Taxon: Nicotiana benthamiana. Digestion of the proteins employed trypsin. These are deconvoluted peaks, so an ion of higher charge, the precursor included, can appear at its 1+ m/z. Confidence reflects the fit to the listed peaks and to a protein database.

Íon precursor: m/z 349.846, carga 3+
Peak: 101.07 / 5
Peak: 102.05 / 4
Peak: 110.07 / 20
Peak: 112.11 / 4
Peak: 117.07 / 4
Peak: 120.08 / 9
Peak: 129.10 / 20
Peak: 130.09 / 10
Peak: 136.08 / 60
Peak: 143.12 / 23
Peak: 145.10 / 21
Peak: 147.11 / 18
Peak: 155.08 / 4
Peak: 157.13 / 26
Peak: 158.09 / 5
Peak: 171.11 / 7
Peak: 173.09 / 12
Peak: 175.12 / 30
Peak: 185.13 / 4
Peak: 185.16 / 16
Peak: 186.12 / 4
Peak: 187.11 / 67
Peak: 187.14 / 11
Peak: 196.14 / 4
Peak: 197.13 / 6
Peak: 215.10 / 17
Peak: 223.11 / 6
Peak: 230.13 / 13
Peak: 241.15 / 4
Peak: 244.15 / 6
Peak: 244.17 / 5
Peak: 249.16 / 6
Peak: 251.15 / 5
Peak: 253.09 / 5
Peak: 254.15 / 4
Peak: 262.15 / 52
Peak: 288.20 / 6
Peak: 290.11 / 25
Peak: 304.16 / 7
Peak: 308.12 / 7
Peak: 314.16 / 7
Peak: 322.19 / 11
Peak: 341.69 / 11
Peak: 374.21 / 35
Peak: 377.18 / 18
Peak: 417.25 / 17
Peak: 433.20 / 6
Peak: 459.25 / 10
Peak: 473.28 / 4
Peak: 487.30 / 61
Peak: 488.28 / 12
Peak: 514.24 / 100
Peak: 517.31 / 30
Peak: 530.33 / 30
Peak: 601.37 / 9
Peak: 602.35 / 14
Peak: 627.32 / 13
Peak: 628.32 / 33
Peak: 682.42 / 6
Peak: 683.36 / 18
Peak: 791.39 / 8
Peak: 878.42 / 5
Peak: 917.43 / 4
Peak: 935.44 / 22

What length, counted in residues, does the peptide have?
Residues: 9.

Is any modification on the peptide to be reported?
None to report.

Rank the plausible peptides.
- IGSYIHDSR [0.99]

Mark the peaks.
110.07 -> imm. H, 136.08 -> imm. Y, 143.12 -> a2, 158.09 -> y1-NH3, 171.11 -> b2, 175.12 -> y1, 262.15 -> y2, 290.11 -> int(GSY-H2O), 308.12 -> int(GSY), 314.16 -> y5^2, 377.18 -> y3, 514.24 -> y4, 627.32 -> y5

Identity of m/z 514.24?
m/z: 514.24 | Ion: y4 | Description: the last 4 residues (HDSR), charge 1+

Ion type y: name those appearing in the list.
y1, y2, y3, y4 and y5.

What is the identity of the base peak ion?
The ion at m/z 514.24 is y4, corresponding to the last 4 residues (HDSR), charge 1+.